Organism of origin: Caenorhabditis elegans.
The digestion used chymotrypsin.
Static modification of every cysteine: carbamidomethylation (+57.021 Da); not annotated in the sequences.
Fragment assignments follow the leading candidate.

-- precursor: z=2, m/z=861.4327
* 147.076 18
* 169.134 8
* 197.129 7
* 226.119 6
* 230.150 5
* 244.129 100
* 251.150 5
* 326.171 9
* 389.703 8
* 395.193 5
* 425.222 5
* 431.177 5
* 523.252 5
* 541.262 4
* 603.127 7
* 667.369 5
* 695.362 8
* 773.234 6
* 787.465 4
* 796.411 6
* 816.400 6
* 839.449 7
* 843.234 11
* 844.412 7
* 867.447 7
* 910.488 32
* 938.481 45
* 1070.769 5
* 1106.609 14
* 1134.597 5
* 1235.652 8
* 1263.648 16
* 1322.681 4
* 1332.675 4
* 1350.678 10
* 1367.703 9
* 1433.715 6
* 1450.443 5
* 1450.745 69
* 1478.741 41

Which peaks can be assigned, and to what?
147.076 y1 +Q, 244.129 y2 +P, 695.362 b7, 796.411 b8 +T, 867.447 b9 +A, 938.481 b10 +A, 1134.597 b12 +PV, 1263.648 b13 +E, 1350.678 b14 +S, 1478.741 b15 +Q, 226.119 y2-18, 389.703 b8-18^2+, 425.222 b9-18^2+, 1332.675 b14-18, 667.369 a7, 839.449 a9, 910.488 a10, 1106.609 a12, 1235.652 a13, 1322.681 a14, 1450.745 a15, 169.134 int PV-28, 197.129 int PV, 326.171 int PVE, 541.262 int PVESQ

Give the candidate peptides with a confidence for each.
RQNGPAATAAPVESQPQ
Reliability: very high

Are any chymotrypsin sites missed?
None present.